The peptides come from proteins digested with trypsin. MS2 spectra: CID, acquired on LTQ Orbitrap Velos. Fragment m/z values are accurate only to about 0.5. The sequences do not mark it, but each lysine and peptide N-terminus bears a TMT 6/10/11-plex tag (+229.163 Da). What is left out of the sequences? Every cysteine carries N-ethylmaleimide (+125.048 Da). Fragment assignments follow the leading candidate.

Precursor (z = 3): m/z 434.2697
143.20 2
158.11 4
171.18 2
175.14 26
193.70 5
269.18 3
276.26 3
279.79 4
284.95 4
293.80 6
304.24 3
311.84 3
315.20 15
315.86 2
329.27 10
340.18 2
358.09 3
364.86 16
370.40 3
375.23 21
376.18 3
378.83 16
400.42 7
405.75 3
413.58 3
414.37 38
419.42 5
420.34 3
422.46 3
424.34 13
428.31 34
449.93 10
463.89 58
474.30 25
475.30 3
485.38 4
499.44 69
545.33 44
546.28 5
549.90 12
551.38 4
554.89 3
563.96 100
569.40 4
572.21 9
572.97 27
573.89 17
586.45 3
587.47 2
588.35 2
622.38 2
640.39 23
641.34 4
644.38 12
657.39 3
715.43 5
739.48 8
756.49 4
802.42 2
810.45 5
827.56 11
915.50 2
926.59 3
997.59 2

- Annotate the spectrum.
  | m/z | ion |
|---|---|
| 563.96 | b(9)++ |
| 499.44 | b(8)++ or b(2) |
| 463.89 | b(7)++ |
| 545.33 | y(5) |
| 414.37 | b(6)++ |
| 428.31 | precursor-H2O+++ |
| 175.14 | y(1) |
| 474.30 | y(4) |
| 640.39 | b(4)-NH3 |
| 375.23 | y(3) |
| 378.83 | b(5)++ |
| 644.38 | y(6) |
| 827.56 | b(6) |
| 329.27 | b(4)++ |
| 739.48 | b(5)-NH3 |
| 293.80 | b(3)++ |
| 546.28 | y(5) 13C |
| 193.70 | b(1)++ |
| 715.43 | y(7) |
| 569.40 | b(3)-NH3 |
| 756.49 | b(5) |
| 641.34 | b(4)-NH3 13C |
| 158.11 | y(1)-NH3 |
| 657.39 | b(4) |
| 926.59 | b(7) |
| 376.18 | y(3) 13C |
| 304.24 | y(2) |
| 586.45 | b(3) |
| 475.30 | y(4) 13C |
| 997.59 | b(8) |
| 802.42 | y(8) |
| 915.50 | y(9) |

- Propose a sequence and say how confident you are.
  * RISAVAVAER, probability 99%